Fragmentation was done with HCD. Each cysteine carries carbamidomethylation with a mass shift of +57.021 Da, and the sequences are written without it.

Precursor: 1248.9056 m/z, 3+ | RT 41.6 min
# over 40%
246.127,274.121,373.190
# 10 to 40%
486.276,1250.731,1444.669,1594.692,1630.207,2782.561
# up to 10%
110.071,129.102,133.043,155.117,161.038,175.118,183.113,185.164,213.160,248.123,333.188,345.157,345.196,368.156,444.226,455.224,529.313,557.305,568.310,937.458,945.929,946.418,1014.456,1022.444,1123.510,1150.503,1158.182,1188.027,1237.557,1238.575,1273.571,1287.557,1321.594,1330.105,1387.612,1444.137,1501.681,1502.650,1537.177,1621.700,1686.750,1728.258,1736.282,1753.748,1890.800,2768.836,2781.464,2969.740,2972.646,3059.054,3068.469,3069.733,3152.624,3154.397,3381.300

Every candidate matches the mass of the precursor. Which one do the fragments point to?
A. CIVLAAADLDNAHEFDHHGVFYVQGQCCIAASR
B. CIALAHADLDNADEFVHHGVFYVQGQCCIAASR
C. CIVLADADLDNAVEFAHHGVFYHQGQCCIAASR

C fits best.

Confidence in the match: high, 99%
Labelled peaks:
m/z 175.118: y1 +R
m/z 333.188: y3 +AS
m/z 1022.444: y9
m/z 1150.503: y10 +Q
m/z 1287.557: y11 +H
m/z 945.929: y16++
m/z 1014.456: y17++ +H
m/z 1123.510: y19++ +FA
m/z 1188.027: y20++ +E
m/z 1237.557: y21++ +V
m/z 1330.105: y23++ +NA
m/z 1387.612: y24++ +D
m/z 1444.137: y25++ +L
m/z 1501.681: y26++ +D
m/z 1537.177: y27++ +A
m/z 1594.692: y28++ +D
m/z 1630.207: y29++ +A
m/z 1686.750: y30++ +L
m/z 1736.282: y31++ +V
m/z 274.121: b2 +CI
m/z 373.190: b3 +V
m/z 486.276: b4 +L
m/z 557.305: b5 +A
m/z 1321.594: y23-NH3++
m/z 1621.700: y29-NH3++
m/z 133.043: a1
m/z 246.127: a2
m/z 345.196: a3
m/z 529.313: a5
m/z 185.164: int. IV-CO
m/z 213.160: int. IV
m/z 345.157: int. CIA
m/z 110.071: imm. H